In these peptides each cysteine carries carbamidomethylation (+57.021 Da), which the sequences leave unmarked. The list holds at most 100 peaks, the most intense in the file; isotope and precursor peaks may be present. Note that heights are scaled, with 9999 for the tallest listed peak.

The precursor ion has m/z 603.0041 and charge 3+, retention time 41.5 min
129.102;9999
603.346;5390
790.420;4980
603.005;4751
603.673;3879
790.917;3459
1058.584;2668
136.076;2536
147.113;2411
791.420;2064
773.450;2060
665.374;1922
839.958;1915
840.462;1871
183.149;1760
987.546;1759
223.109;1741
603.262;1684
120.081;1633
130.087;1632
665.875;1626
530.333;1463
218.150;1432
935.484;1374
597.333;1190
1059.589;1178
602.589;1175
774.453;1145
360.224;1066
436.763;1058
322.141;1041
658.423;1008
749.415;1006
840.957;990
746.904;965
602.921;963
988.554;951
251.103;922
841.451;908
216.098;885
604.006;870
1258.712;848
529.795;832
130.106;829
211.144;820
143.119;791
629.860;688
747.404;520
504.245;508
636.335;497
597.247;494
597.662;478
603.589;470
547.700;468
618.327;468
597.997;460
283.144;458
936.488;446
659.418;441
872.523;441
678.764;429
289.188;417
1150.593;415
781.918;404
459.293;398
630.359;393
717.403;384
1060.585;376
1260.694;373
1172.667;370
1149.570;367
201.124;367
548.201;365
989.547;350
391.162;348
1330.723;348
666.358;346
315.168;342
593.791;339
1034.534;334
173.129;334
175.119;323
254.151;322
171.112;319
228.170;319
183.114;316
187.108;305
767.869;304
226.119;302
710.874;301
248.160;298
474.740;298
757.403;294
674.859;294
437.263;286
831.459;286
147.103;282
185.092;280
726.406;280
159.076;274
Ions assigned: y1 = 147.113; y2 = 218.150; y3 = 289.188; y4 = 360.224; y5 = 459.293; y6 = 530.333; y7 = 658.423; y8 = 773.450; y9 = 872.523; y9²⁺ = 436.763; y10 = 987.546; y11 = 1058.584; y11²⁺ = 529.795; y13 = 1258.712; y13²⁺ = 629.860; y14²⁺ = 665.374; y15²⁺ = 746.904; y16²⁺ = 790.420; y17²⁺ = 839.958; b2 = 228.170; b6 = 636.335; b7 = 749.415; b9 = 935.484; b11 = 1149.570; b13²⁺ = 674.859; y1-H2O = 129.102; y1-NH3 = 130.087; y2-NH3 = 201.124; b2-NH3 = 211.144; b6-H2O = 618.327; p-NH3³⁺ = 597.333; p³⁺ = 603.005; int. AV-CO = 143.119; int. AS = 159.076; int. AV = 171.112; int. VS = 187.108; int. SY-CO = 223.109; int. SY = 251.103; int. DKA = 315.168; int. SYA = 322.141; immonium Y = 136.076; y1-H2O isotope = 130.106; y9²⁺ isotope = 437.263; p-NH3³⁺ isotope = 597.662; p-NH3³⁺ 2nd isotope = 597.997; y13²⁺ isotope = 630.359; y14²⁺ isotope = 665.875; y15²⁺ isotope = 747.404; y8 isotope = 774.453; y16²⁺ isotope = 790.917; y16²⁺ 2nd isotope = 791.420; y17²⁺ isotope = 840.462; y17²⁺ 2nd isotope = 840.957; y17²⁺ 3rd isotope = 841.451; b9 isotope = 936.488; y10 isotope = 988.554; y11 isotope = 1059.589; y11 2nd isotope = 1060.585
Call: KVSYASLADVDKAVAAAK (prob. 0.99)
Chemical formula: C80H135N21O26 | Matched intensity: 72% | Source protein: Mitochondrial 10-formyltetrahydrofolate dehydrogenase (ALDH1L2, Q3SY69) | Protein positions: 473-490 | Species: Homo sapiens | Measured neutral mass: 1805.990 Da

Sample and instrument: Sample: Homo sapiens. Fragmentation by HCD.